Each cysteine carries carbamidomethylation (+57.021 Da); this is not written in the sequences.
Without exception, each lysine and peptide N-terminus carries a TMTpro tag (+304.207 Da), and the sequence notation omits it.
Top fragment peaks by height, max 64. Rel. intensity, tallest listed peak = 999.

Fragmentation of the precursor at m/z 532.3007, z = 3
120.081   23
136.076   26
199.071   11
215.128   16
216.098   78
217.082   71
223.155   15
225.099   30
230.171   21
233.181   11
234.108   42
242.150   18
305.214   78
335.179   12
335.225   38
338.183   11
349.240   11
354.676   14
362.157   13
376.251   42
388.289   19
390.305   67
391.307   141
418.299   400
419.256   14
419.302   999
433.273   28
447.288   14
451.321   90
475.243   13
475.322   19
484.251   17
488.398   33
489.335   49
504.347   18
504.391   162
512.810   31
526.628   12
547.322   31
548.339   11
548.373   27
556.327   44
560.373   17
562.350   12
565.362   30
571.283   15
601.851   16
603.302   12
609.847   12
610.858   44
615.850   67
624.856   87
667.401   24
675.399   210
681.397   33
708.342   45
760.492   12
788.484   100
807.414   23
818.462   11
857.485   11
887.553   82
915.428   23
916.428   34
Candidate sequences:
#1 ALADLVHSHIQS - very high, 99%
PTMs: only the fixed ones | Theoretical neutral mass: 1593.8799 Da | Mass error: +0.2 ppm | Share of listed intensity explained: 33% | Bond coverage: 10 of 11 | Source protein: Ferrochelatase, mitochondrial (Fech, P22315) | Taxon: Mus musculus | Neutral mass: 1593.880 Da | Order not fixed by the main ion series: Q11-S12
Fragment annotation:
234.108	y2
484.251	y4
571.283	y5
708.342	y6
354.676	y6 2+
807.414	y7
376.251	b1
489.335	b2
560.373	b3
675.399	b4
788.484	b5
887.553	b6
512.810	b7 2+
556.327	b8 2+
624.856	b9 2+
681.397	b10 2+
216.098	y2-H2O
217.082	y2-NH3
547.322	b8-H2O 2+
615.850	b9-H2O 2+
760.492	a5
526.628	precursor-NH3 3+
338.183	int. SHI
362.157	int. HSH
475.243	int. HSHI
305.214	whole tag

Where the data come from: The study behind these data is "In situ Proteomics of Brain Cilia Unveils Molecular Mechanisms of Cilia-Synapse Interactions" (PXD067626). Material from Mus musculus was analysed. Experimental condition: extract: streptavidin-enriched biotinylated proteins; fraction: fraction 7. enzyme=trypsin. Method used for fragmentation: HCD.